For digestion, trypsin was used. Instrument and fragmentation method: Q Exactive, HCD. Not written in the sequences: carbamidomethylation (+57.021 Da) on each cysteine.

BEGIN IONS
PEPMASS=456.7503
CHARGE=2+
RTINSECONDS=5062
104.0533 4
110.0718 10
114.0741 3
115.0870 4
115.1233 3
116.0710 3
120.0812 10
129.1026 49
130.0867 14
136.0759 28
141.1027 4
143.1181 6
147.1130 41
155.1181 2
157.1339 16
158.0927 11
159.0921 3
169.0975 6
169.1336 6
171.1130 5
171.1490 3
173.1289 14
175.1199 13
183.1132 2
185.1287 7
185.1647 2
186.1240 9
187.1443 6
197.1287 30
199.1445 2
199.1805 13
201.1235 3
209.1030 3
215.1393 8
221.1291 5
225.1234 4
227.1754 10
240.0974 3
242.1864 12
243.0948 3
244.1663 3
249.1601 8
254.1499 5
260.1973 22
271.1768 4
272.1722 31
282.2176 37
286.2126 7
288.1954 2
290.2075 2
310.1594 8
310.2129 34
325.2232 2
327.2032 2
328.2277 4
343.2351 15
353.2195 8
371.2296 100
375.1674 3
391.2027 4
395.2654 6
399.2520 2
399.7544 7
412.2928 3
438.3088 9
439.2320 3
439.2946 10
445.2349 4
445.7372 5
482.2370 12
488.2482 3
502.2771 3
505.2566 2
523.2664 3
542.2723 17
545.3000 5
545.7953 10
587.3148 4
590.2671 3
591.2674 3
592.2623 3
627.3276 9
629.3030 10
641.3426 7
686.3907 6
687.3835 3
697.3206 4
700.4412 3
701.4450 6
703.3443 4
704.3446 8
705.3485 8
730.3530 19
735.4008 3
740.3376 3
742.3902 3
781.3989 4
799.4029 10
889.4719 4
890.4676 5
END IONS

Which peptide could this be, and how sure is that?
1) LGTVGFYR (secure, 98%)

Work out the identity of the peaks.
120.0812	immonium F
136.0759	immonium Y
143.1181	a2
158.0927	y1-NH3
171.1130	b2
175.1199	y1
244.1663	a3
254.1499	b3-H2O
343.2351	a4
353.2195	b4-H2O
371.2296	b4
391.2027	y7-H2O 2+
542.2723	y4
641.3426	y5
742.3902	y6
781.3989	y7-H2O

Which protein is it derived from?
Puromycin-sensitive aminopeptidase (NPEPPS, P55786, Homo sapiens), residues 583 to 590; number of other genes with the same peptide: 7.

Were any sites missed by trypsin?
No, none.